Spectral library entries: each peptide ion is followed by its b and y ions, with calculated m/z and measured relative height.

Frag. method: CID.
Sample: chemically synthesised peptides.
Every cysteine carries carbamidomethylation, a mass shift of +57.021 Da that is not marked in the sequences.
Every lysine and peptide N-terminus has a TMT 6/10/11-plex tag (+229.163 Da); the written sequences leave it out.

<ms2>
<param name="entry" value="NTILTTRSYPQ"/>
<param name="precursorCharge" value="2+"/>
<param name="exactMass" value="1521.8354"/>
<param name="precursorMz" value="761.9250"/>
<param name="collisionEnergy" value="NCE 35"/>
<mz>244.13 344.21 407.19 426.71 445.26 494.22 515.32 539.80 558.34 590.32 640.36 650.33 671.43 688.89 751.37 772.48 852.42 873.52 965.51 1029.63 1078.59 1116.66 1179.64 1279.72 1376.77</mz>
<intensity>310 224 52 52 344 34 413 86 758 34 792 138 551 999 155 138 431 138 706 69 327 69 362 344 52</intensity>
<ion>"y2+" "b1+" "y3+" "y7++" "b2+" "y4+" "b7++" "y9++" "b3+" "y10++" "b9++" "y5+" "b4+" "b10++" "y6+" "b5+" "y7+" "b6+" "y8+" "b7+" "y9+" "b8+" "y10+" "b9+" "b10+"</ion>
</ms2>

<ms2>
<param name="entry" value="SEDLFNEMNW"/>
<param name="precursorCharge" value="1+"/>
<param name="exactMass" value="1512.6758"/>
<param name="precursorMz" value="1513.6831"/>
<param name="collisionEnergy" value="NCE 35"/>
<mz>446.24 561.27 674.36 821.42 935.47 953.42 1064.51 1195.55 1197.49 1309.59</mz>
<intensity>40 480 220 350 360 30 849 659 20 999</intensity>
<ion>"b2+" "b3+" "b4+" "b5+" "b6+" "y7+" "b7+" "b8+" "y9+" "b9+"</ion>
</ms2>

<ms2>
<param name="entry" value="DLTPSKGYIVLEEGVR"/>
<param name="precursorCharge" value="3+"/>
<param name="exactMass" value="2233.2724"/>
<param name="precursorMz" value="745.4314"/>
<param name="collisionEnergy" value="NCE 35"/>
<mz>230.63 274.19 331.21 345.20 351.69 457.77 458.28 460.25 539.30 550.84 559.33 567.81 579.35 589.29 656.38 660.88 702.38 717.42 766.96 789.96 801.45 823.50 838.48 888.02 889.01 914.53 945.55 952.54 981.05 1030.59 1077.59 1100.67 1134.62 1433.84 1675.96</mz>
<intensity>197 35 279 279 23 35 174 337 23 128 314 12 209 93 58 593 186 999 627 70 186 441 837 801 418 128 523 500 325 314 81 12 128 12 12</intensity>
<ion>"y4++" "y2+" "y3+" "b1+" "y6++" "y8++" "b2+" "y4+" "y9++" "b6++" "b3+" "y10++" "b7++" "y5+" "b4+" "b8++" "y6+" "b9++" "b10++" "y12++" "y7+" "b11++" "y13++" "b12++" "y14++" "y8+" "y15++" "b13++" "b14++" "b15++" "y9+" "b6+" "y10+" "b9+" "y13+"</ion>
</ms2>

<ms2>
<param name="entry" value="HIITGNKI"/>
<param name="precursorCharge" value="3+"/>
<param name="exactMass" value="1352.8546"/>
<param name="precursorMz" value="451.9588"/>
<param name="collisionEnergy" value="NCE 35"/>
<mz>297.20 330.72 347.73 367.23 376.24 381.24 433.26 437.78 480.31 489.36 593.40 603.40 611.89 660.42 694.44 761.47</mz>
<intensity>692 77 692 538 384 845 384 154 692 384 999 307 154 461 77 615</intensity>
<ion>"b3++" "y4++" "b4++" "b1+" "b5++" "y5++" "b6++" "y6++" "b2+" "y2+" "b3+" "y3+" "b7++" "y4+" "b4+" "y5+"</ion>
</ms2>

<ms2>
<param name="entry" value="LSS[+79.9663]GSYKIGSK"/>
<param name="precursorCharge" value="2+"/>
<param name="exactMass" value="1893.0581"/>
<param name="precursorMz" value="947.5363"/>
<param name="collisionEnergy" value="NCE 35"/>
<mz>343.25 376.28 430.29 463.31 495.84 520.33 597.28 620.89 631.33 633.41 649.40 654.31 687.88 716.39 732.90 741.34 759.90 776.41 904.40 990.67 1153.73 1240.77 1261.66 1297.79 1374.74 1431.76 1464.79 1518.80 1551.82</mz>
<intensity>300 430 220 170 50 569 40 100 120 480 190 10 160 110 110 100 759 290 480 380 200 70 180 999 360 90 80 60 90</intensity>
<ion>"b1+" "y1+" "b2+" "y2+" "y5++" "y3+" "b3+" "y7++" "b7++" "y4+" "y8++" "b4+" "b8++" "b9++" "y9++" "b5+" "b10++" "y10++" "b6+" "y5+" "y6+" "y7+" "b7+" "y8+" "b8+" "b9+" "y9+" "b10+" "y10+"</ion>
</ms2>

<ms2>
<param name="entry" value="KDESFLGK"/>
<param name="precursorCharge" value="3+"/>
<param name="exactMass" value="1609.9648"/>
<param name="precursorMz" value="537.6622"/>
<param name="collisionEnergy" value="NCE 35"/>
<mz>294.22 351.73 376.28 416.25 433.30 459.77 546.38 587.43 589.84 618.36 693.45 702.46 780.48 831.50 909.52 918.53 1024.55 1065.60 1178.68</mz>
<intensity>57 999 128 342 514 243 243 29 371 114 143 57 214 29 300 29 29 29 14</intensity>
<ion>"b1++" "b2++" "y1+" "b3++" "y2+" "b4++" "y3+" "b1+" "b6++" "b7++" "y4+" "b2+" "y5+" "b3+" "y6+" "b4+" "y7+" "b5+" "b6+"</ion>
</ms2>

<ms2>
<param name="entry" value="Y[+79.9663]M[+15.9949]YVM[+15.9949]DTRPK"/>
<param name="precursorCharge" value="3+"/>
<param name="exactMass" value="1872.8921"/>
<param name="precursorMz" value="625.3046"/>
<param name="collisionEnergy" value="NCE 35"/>
<mz>315.22 365.74 376.28 423.26 473.33 496.77 546.31 701.36 783.30 882.37 1144.43</mz>
<intensity>20 999 20 20 160 30 20 30 10 30 110</intensity>
<ion>"y3++" "y4++" "y1+" "y5++" "y2+" "y6++" "y7++" "y9++" "b3+" "b4+" "b6+"</ion>
</ms2>

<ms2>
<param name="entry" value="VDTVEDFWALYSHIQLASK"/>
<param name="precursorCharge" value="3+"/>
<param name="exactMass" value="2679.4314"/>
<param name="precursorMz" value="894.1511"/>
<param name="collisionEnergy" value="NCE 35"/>
<mz>329.24 376.28 388.25 444.27 444.79 463.31 513.32 534.34 545.31 556.83 638.37 644.38 647.43 694.91 730.43 773.42 775.49 823.47 897.00 953.48 954.51 1017.51 1019.04 1025.63 1035.52 1068.57 1074.05 1109.57 1112.66 1119.09 1153.09 1176.61 1221.60 1275.73 1292.64 1388.81 1405.72 1459.85 1568.78 1655.82</mz>
<intensity>60 370 40 210 70 350 90 460 200 50 80 120 599 110 140 260 999 90 110 659 210 769 210 300 490 70 579 320 400 110 100 80 170 180 270 90 230 80 120 100</intensity>
<ion>"b1+" "y1+" "y5++" "b2+" "y6++" "y2+" "y7++" "y3+" "b3+" "y8++" "y9++" "b4+" "y4+" "y10++" "y11++" "b5+" "y5+" "y12++" "y13++" "b14++" "y14++" "b15++" "y15++" "y7+" "b7+" "y16++" "b16++" "b17++" "y8+" "y17++" "b18++" "y18++" "b8+" "y9+" "b9+" "y10+" "b10+" "y11+" "b11+" "b12+"</ion>
</ms2>